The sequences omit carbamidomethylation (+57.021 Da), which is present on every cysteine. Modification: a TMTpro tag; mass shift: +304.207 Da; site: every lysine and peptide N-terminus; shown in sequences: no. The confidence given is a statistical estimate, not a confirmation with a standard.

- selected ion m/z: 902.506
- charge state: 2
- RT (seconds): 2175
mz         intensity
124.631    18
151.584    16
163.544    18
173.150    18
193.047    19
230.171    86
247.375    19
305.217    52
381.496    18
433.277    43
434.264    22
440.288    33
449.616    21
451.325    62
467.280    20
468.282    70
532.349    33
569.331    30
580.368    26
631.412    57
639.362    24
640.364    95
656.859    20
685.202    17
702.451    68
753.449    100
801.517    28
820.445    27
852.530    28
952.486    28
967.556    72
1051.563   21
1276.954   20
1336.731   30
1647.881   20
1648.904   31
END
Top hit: YTALVDQEEK 0.99
Formula: C68[13C]14H132N14[15N]4O26
Calculated mass: 1802.9911 Da
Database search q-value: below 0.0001
From protein: ATP synthase peripheral stalk subunit d, mitochondrial (Atp5pd, Q9DCX2)
Organism: Mus musculus
Order not fixed by the main ion series: Q7-E8
Labelled peaks:
305.217: cleaved tag
440.288: a1
451.325: y1
468.282: b1
569.331: b2
580.368: y2
640.364: b3
753.449: b4
820.445: y4-17
852.530: b5
952.486: y5
967.556: b6
1051.563: y6
1336.731: y9

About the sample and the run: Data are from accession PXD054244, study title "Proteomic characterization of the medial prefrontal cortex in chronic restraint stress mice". The analysed material came from Mus musculus. Sample conditions: material: medial prefrontal cortex. Digestion was done with trypsin. Data acquired on Orbitrap Fusion Lumos.